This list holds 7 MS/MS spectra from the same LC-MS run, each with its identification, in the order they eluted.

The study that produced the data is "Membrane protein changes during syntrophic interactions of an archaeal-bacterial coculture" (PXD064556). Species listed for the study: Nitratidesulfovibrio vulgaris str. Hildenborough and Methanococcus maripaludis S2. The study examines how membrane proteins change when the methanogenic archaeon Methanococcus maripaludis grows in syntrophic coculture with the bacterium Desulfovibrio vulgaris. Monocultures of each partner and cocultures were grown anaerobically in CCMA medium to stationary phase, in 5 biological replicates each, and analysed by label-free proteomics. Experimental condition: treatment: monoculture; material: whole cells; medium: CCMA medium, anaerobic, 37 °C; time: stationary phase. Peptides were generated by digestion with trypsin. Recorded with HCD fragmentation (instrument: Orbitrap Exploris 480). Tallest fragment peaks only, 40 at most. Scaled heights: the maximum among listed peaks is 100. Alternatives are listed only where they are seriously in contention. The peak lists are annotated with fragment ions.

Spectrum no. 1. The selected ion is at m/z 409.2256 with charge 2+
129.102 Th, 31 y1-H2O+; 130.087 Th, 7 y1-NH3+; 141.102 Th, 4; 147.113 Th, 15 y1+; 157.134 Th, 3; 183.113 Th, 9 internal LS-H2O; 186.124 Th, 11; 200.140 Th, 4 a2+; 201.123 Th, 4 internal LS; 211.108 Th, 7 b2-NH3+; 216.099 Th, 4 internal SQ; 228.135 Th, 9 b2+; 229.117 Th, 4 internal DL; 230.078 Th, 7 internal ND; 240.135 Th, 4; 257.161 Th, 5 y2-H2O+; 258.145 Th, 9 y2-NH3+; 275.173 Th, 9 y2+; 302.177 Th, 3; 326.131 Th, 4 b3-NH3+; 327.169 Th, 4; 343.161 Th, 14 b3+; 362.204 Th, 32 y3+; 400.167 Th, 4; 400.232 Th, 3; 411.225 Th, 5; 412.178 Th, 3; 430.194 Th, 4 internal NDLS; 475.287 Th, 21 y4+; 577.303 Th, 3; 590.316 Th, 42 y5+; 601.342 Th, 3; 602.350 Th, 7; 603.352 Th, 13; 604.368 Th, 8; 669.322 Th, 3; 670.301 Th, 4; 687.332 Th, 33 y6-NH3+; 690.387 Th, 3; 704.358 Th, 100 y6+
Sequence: INDLSQK
Est. probability: 0.99
Runners-up: none close

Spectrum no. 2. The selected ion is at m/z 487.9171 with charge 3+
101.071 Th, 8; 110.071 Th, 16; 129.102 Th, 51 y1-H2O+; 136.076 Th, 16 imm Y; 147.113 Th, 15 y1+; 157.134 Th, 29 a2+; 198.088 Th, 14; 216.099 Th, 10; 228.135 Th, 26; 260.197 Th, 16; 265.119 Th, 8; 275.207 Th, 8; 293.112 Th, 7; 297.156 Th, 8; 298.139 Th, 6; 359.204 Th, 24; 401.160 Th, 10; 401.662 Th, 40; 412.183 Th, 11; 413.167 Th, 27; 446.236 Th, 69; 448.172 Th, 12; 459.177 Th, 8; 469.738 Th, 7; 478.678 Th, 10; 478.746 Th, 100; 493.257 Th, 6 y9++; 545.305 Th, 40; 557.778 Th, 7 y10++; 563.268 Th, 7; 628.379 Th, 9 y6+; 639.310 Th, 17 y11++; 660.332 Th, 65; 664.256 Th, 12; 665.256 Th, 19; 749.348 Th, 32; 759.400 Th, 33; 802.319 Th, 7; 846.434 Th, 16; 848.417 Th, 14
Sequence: AIYENENPKNAAK
Est. probability: 0.90
Runners-up: none close

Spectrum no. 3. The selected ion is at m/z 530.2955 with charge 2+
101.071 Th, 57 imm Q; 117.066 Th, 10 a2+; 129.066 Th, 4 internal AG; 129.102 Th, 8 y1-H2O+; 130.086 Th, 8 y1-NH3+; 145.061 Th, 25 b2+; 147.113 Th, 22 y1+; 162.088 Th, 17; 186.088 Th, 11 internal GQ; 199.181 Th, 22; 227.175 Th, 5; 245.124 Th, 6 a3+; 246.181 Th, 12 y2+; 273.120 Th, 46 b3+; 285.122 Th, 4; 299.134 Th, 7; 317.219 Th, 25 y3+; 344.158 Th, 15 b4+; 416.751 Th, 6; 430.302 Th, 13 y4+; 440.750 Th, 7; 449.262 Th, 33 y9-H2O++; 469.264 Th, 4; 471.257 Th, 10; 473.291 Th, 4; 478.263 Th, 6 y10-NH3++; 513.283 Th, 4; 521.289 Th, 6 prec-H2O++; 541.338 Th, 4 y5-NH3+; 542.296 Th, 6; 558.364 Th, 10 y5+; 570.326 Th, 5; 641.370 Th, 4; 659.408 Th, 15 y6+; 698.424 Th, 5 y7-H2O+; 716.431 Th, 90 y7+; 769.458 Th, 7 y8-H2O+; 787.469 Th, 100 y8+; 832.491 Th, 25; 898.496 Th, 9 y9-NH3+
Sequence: SGQAGTQIAVK
Est. probability: 0.99
Runners-up: none close

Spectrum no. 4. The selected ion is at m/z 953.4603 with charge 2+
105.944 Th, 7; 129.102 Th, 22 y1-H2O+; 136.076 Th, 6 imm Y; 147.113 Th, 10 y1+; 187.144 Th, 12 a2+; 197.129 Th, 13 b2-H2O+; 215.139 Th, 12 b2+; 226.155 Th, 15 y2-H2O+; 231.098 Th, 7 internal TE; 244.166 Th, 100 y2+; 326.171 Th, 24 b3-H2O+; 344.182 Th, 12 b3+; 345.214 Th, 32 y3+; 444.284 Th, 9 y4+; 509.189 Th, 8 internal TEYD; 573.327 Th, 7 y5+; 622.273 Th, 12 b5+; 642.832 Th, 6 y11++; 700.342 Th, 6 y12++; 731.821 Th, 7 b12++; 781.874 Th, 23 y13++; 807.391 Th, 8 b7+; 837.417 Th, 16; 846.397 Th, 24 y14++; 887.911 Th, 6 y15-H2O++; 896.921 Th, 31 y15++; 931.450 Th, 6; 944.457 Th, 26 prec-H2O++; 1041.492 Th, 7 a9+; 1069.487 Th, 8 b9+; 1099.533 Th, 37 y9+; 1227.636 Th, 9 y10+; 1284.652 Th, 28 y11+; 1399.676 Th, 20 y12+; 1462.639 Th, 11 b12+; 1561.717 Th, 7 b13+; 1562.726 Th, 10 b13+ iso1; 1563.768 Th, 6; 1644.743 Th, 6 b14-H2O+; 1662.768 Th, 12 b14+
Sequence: ITEYDGKFDTYEVTPK
Est. probability: 0.99
Runners-up: none close

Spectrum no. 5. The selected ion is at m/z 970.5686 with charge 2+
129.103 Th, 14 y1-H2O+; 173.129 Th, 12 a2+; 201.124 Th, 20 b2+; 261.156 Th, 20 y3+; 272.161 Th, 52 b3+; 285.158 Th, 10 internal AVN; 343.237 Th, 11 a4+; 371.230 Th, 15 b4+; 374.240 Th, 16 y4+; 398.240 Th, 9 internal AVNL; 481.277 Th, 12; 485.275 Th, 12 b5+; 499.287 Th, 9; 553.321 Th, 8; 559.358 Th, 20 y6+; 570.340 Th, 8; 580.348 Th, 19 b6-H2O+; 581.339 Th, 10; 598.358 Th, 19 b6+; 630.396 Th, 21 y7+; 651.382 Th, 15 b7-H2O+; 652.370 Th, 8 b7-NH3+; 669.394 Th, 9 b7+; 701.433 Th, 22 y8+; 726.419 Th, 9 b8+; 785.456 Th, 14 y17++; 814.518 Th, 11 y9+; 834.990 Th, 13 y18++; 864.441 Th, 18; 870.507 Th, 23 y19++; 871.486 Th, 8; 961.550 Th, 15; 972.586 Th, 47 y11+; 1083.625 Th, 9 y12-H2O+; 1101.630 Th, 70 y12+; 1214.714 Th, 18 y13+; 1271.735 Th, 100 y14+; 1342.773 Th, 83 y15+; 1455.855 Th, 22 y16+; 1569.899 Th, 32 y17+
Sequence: TVAVNLAGIEGTLAAGKIGGK
Est. probability: 0.99
Runners-up: none close

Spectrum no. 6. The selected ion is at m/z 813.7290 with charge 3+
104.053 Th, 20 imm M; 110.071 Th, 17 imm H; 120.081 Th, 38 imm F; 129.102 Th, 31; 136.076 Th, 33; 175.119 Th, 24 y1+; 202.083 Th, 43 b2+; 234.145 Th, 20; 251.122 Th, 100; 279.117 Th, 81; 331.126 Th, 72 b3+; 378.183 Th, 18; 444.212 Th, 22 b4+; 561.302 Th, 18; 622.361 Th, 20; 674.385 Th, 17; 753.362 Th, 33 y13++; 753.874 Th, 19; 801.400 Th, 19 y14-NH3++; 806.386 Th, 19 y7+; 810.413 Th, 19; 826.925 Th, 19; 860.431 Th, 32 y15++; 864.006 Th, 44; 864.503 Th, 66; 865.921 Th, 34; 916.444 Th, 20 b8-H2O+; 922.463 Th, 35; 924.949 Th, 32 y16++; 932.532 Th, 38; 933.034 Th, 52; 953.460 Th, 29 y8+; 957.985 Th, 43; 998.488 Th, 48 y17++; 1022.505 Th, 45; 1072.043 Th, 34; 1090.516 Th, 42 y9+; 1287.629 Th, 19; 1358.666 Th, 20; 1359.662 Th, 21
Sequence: SNELFETLTSNIHFNVTEMGR
Est. probability: 0.99
Runners-up: none close

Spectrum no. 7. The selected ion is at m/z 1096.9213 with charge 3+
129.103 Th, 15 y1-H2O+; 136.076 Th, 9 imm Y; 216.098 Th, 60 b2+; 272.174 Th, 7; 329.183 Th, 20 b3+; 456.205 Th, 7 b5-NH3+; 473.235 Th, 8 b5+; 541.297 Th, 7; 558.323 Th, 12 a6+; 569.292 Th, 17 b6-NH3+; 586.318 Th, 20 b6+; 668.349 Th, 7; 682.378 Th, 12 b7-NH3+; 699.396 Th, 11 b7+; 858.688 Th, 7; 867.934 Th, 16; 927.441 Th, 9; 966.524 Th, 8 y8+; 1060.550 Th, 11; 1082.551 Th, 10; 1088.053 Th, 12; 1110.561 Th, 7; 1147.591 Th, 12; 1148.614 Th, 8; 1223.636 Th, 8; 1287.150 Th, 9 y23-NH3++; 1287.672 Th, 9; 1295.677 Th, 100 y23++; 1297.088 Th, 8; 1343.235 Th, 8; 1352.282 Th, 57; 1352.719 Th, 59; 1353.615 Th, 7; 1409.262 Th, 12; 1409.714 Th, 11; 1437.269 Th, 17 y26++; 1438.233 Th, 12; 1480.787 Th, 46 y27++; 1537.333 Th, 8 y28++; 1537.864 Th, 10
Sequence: TNISGILPTVSEILENVQKNGDNALKEYTK
Est. probability: 0.90
Runners-up: none close